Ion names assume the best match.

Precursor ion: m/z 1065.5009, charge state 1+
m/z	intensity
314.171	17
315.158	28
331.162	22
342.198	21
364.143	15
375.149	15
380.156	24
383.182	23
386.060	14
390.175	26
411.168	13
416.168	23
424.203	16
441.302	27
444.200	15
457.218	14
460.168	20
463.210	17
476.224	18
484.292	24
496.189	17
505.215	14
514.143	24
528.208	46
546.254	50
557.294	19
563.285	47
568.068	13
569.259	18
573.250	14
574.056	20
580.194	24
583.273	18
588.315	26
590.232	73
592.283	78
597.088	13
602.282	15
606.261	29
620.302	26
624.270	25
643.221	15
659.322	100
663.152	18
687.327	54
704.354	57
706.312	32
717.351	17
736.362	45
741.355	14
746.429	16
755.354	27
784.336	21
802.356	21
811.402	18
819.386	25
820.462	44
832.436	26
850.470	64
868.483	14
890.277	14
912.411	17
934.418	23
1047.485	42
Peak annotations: 588.315 [y5]; 364.143 [b3]; 704.354 [b6]; 819.386 [b7]; 934.418 [b8]; 457.218 [y4-H2O]; 460.168 [b4-H2O]; 573.250 [b5-H2O]; 687.327 [b6-NH3]; 802.356 [b7-NH3]; 1047.485 [precursor-H2O]
Likeliest peptide: FESNLLDDL
Posterior probability: 99%
Modifications: none | Calculated monoisotopic mass: 1064.5026 Da | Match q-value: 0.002 | Measured neutral mass: 1064.494 Da | Order taken from the database: F1-S3

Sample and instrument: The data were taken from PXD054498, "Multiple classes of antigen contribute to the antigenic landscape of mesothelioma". organism=Homo sapiens. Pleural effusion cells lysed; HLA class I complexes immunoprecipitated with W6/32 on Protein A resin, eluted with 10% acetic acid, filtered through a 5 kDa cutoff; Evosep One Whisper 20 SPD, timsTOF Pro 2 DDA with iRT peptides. Recorded for this sample: material: pleural effusion cells; clinical group: epithelioid malignant pleural mesothelioma; extract: HLA class I peptides (W6/32 immunoprecipitation). The peptides were not produced by a protease digestion step. The mass spectrometer used for acquisition was Bruker Daltonics timsTOF series.